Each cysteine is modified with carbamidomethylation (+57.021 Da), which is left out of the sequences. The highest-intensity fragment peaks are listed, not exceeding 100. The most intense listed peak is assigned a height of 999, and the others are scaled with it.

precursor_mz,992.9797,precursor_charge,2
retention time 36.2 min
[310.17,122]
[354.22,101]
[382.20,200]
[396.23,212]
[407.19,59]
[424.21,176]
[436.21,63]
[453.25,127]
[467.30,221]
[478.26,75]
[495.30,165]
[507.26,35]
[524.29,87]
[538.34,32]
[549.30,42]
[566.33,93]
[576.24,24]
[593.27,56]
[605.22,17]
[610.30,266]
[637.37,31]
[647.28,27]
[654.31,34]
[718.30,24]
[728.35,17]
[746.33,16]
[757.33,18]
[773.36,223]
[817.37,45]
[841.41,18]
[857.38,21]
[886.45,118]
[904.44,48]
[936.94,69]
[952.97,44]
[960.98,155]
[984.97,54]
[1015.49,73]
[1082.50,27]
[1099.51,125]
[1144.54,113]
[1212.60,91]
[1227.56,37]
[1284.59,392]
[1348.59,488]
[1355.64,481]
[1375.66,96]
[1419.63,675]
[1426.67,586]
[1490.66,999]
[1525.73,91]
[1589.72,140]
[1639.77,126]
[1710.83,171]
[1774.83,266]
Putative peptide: LPANVAAGM(ox)EELYWNYK
Estimated probability: 99%
Mods: oxidation on M9
Matched intensity: 82%
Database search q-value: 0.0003
What each peak is: y3+ at 424.21; y4+ at 610.30; y5+ at 773.36; y6+ at 886.45; y7+ at 1015.49; y8+ at 1144.54; y10+ at 1348.59; y11+ at 1419.63; y12+ at 1490.66; y13+ at 1589.72; y15+ at 1774.83; b4+ at 396.23; b5+ at 495.30; b6+ at 566.33; b7+ at 637.37; b11+ at 1099.51; b12+ at 1212.60; b13+ at 1375.66; y3-NH3+ at 407.19; y4-NH3+ at 593.27; y10-CH4SO+ at 1284.59; y11-CH4SO+ at 1355.64; y12-CH4SO+ at 1426.67; y13-CH4SO+ at 1525.73; y14-CH4SO+ at 1639.77; b5-NH3+ at 478.26; b6-NH3+ at 549.30; a5+ at 467.30; a6+ at 538.34; precursor-CH4SO++ at 960.98

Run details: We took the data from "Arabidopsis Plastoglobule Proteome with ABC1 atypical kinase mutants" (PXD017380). Sample species: Arabidopsis thaliana. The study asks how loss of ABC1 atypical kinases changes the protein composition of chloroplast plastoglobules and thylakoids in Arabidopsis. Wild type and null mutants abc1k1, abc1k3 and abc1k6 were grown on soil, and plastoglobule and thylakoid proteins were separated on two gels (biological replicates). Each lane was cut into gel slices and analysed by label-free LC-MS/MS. Sample conditions: strain: Col-0; time: 2.5 weeks growth; medium: soil, 16 hour photoperiod. The peptides come from proteins digested with trypsin. Analysis was carried out on Q Exactive.